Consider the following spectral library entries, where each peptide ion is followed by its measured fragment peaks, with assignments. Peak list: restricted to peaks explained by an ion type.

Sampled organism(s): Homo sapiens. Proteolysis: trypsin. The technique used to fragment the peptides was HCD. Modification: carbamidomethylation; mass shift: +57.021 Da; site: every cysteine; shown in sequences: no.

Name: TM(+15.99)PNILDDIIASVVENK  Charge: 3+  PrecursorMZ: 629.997
1029.4866:16 = b9+; 916.3965:54 = b8+; 859.4843:52 = y8+; 746.4050:100 = y7+; 675.3688:88 = y6+; 668.3282:84 = internal PNILDD; 588.3325:18 = y5+; 573.2730:80 = b5+; 553.2995:11 = internal PNILD; 489.2688:68 = y4+
390.1968:32 = y3+; 372.1863:31 = y3-H2O+; 344.1458:31 = internal LDD; 325.1862:49 = internal PNI; 261.1558:72 = y2+; 258.1441:11 = internal ASV; 249.0897:43 = b2+; 240.1344:17 = internal ASV-H2O; 147.1126:37 = y1+; 130.0864:17 = y1-NH3+
Confidence: confident, 99%

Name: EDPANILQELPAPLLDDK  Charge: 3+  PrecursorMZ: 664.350
1010.4799:11 = b9+; 993.4570:8 = b9-NH3+; 881.4417:8 = b8+; 868.4783:100 = y8+; 850.4671:5 = y8-H2O+; 771.4304:10 = y7+; 753.3819:12 = b7+; 700.3887:78 = y6+; 640.2948:28 = b6+; 637.3652:6 = internal PANILQ
622.2842:26 = b6-H2O+; 607.3422:6 = internal PAPLLD; 554.2838:10 = internal PLLDD; 527.2100:10 = b5+; 509.3068:8 = internal PANIL; 509.2021:11 = b5-H2O+; 490.2523:14 = y4+; 439.2574:20 = internal PLLD; 396.2245:21 = internal PANI; 395.1571:5 = b4-H2O+
379.2373:9 = internal LPAP; 377.1679:11 = y3+; 371.1940:12 = internal LQE; 341.2188:5 = internal NIL; 324.2283:8 = internal PLL; 324.1196:6 = b3-H2O+; 283.1407:37 = internal PAN; 266.1504:5 = internal PAP; 262.1396:15 = y2+; 258.1087:20 = internal QE
245.0768:7 = b2+; 242.1503:17 = internal LQ; 240.0981:6 = internal QE-H2O; 228.1350:6 = internal NI; 227.0662:8 = b2-H2O+; 211.1444:17 = internal LP; 200.1400:5 = internal NI-CO; 183.1492:12 = internal LP-CO; 169.0976:24 = internal PA; 147.1132:8 = y1+
141.1023:19 = internal PA-CO
Confidence: confident, 99%

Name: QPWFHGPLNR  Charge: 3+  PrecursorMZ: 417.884
693.3792:18 = y6+; 556.3201:91 = y5+; 541.2559:29 = b4-H2O+; 539.2934:7 = y5-NH3+; 499.2988:38 = y4+; 420.7270:8 = y7++; 412.2141:9 = precursor-H2O+++ M+1; 411.8805:6 = precursor-H2O+++; 402.2460:17 = y3+; 395.1714:9 = b3-NH3+
394.1871:10 = b3-H2O+; 347.1930:35 = y6++; 339.6607:11 = b5-H2O++; 289.1614:11 = y2+; 285.1344:22 = internal FH; 272.1353:7 = y2-NH3+; 257.1400:7 = internal FH-CO; 250.1530:11 = y4++; 209.0920:21 = b2-NH3+; 208.1080:31 = b2-H2O+
195.0876:10 = internal HG; 175.1189:46 = y1+; 159.0916:47 = W immonium; 158.0923:10 = y1-NH3+; 155.0814:9 = internal GP; 127.0867:9 = internal GP-CO; 120.0810:22 = F immonium; 110.0716:100 = H immonium
Confidence: confident, 99%

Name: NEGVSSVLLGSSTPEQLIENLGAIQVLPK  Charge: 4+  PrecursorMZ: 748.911
1407.8573:7 = y13+; 1294.7704:14 = y12+; 1213.6101:6 = b13-H2O+; 1181.6884:29 = y11+; 1164.6692:6 = y11-NH3+; 1052.6456:23 = y10+; 1043.5269:5 = b11+; 956.5063:5 = b10+; 899.4817:11 = b9+; 881.5020:17 = y16++
825.5224:100 = y8+; 786.3977:27 = b8+; 769.3793:24 = b8-NH3+; 768.4993:15 = y7+; 768.3890:8 = b8-H2O+; 710.3728:9 = internal PEQLIE; 697.4639:22 = y6+; 673.3141:18 = b7+; 655.3036:24 = b7-H2O+; 584.3766:21 = y5+
581.3317:14 = internal PEQLI; 487.2115:5 = b5+; 468.2473:20 = internal PEQL; 456.3174:9 = y4+; 400.1822:18 = b4+; 372.1877:9 = a4+; 357.2494:23 = y3+; 357.1789:6 = internal IEN; 355.1611:40 = internal PEQ; 341.2184:11 = internal IQV
301.1141:26 = b3+; 244.1654:67 = y2+; 244.1284:5 = internal GVS; 244.0929:42 = b2+; 242.1497:13 = internal QL; 228.1341:8 = internal NL; 227.1031:11 = internal PE; 226.1548:9 = y2-H2O+; 226.0821:16 = b2-H2O+; 216.0979:15 = a2+
200.1393:7 = internal NL-CO; 147.1129:8 = y1+; 129.1024:6 = y1-H2O+
Confidence: confident, 99%